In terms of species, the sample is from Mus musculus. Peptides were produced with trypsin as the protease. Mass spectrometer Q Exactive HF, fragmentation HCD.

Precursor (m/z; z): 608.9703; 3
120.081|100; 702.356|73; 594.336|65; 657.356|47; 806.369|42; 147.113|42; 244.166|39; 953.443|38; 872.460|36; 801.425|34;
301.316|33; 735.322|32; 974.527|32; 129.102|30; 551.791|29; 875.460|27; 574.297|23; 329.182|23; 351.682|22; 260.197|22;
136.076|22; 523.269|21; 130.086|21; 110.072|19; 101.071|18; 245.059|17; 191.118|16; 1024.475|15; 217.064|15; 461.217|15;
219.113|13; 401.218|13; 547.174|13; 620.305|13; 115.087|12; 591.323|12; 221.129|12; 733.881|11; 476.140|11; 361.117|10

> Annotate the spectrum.
y1 +K = 147.113, y2 +I = 260.197, y6 = 620.305, y8 +AD = 806.369, y9 +F = 953.443, y10 +A = 1024.475, b4 = 461.217, b5 +L = 574.297, b6 +Q = 702.356, b6 2+ = 351.682, b7 +V = 801.425, b7 2+ = 401.218, b8 +A = 872.460, y1-H2O = 129.102, y1-NH3 = 130.086, internal AF-CO = 191.118, internal AF = 219.113, internal ADCA = 361.117, immonium Q = 101.071, immonium H = 110.072, immonium F = 120.081

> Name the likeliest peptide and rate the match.
* HPPELQVAFADCAADIK	99%

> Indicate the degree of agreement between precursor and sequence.
The calculated m/z comes out at 608.9698, for an error of +0.8 ppm.

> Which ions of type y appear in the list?
y1, y2, y6, y8, y9 and y10.

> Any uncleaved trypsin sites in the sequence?
No missed cleavages.

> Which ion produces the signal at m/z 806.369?
m/z 806.369 corresponds to y8, i.e. the last 8 residues (ADCAADIK), charge 1+.